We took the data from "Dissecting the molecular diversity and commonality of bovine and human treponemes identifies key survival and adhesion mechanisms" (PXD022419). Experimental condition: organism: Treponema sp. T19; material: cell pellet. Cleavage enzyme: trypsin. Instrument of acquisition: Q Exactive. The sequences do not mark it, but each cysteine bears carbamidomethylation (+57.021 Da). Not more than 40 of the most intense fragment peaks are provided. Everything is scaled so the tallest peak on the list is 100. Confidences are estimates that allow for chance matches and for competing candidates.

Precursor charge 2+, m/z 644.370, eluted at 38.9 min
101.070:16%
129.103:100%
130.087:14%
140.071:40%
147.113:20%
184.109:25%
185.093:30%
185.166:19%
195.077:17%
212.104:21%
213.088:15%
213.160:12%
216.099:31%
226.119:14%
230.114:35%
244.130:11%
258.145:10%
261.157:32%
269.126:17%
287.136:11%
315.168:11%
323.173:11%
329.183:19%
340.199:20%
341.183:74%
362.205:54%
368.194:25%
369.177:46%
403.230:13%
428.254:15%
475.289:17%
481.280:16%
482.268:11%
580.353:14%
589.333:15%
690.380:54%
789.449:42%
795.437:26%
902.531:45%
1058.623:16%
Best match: QTGVLVTNITNK [99%]
Modifications: none | Formula: C55H98N16O19 | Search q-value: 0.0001 | Protein: Peptidase Do (HMPREF9195_00535, A0AA87NSB3) | Location: 432-443
Assigned peaks: 101.07: a1, 129.10: y1-H2O, 130.09: y1-NH3, 147.11: y1, 185.17: internal VL-CO, 212.10: b2-H2O, 213.09: b2-NH3, 213.16: internal VL, 216.10: internal TN, 230.11: b2, 244.13: y2-NH3, 258.15: internal TGV, 261.16: y2, 269.13: b3-H2O, 287.14: b3, 315.17: internal VTN, 329.18: internal TNI, 362.21: y3, 368.19: b4-H2O, 369.18: b4-NH3, 428.25: internal LVTN, 475.29: y4, 481.28: b5-H2O, 580.35: b6-H2O, 589.33: y5, 690.38: y6, 789.45: y7, 795.44: b8-H2O, 902.53: y8, 1058.62: y10